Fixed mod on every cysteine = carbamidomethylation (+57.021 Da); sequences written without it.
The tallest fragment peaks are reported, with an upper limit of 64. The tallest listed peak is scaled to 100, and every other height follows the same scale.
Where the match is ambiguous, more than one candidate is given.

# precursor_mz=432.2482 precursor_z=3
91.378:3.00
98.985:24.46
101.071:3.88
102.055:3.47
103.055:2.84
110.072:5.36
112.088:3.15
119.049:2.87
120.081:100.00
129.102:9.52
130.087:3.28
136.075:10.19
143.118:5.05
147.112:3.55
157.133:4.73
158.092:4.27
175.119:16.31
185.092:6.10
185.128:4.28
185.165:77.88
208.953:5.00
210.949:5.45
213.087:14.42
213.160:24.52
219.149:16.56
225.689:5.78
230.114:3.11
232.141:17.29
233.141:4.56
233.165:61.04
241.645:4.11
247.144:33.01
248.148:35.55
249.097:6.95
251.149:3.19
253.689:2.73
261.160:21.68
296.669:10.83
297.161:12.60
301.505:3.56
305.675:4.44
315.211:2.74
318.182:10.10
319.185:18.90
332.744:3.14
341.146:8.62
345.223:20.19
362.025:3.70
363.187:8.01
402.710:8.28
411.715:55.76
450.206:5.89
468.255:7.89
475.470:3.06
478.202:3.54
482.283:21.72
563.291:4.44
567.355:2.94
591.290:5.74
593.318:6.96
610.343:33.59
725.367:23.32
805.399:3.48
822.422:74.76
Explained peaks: 175.119 [y1], 232.141 [y2], 345.223 [y3], 482.283 [y4], 241.645 [y4^2], 610.343 [y5], 305.675 [y5^2], 725.367 [y6], 363.187 [y6^2], 822.422 [y7], 411.715 [y7^2], 468.255 [y8^2], 213.160 [b2], 158.092 [y1-NH3], 593.318 [y5-NH3], 297.161 [y5-NH3^2], 805.399 [y7-NH3], 402.710 [y7-H2O^2], 185.165 [a2], 185.092 [internal PD-CO], 213.087 [internal PD], 233.165 [internal LF-CO], 251.149 [internal HL], 261.160 [internal LF], 341.146 [internal PDQ], 478.202 [internal PDQH], 591.290 [internal PDQHL], 101.071 [Q immonium], 110.072 [H immonium], 112.088 [R-NH3 immonium], 120.081 [F immonium]
Peptide matches:
* VLFLPDQHLGR [0.99]
Modifications: none
Theoretical neutral mass: 1293.7194 Da
Mass error: +2.6 ppm
Protein: Quinolinate synthase (nadA, A0ABY6I776)
Location: 205-215
Protein's organism: Streptomyces peucetius
Measured neutral mass: 1293.723 Da
Order not fixed by the main ion series: V1-L2

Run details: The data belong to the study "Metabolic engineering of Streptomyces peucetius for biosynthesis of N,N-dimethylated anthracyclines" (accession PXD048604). Sample source (organism): Streptomyces peucetius subsp. caesius. enzyme=trypsin. Fragmentation was carried out by HCD, with Q Exactive HF as the instrument.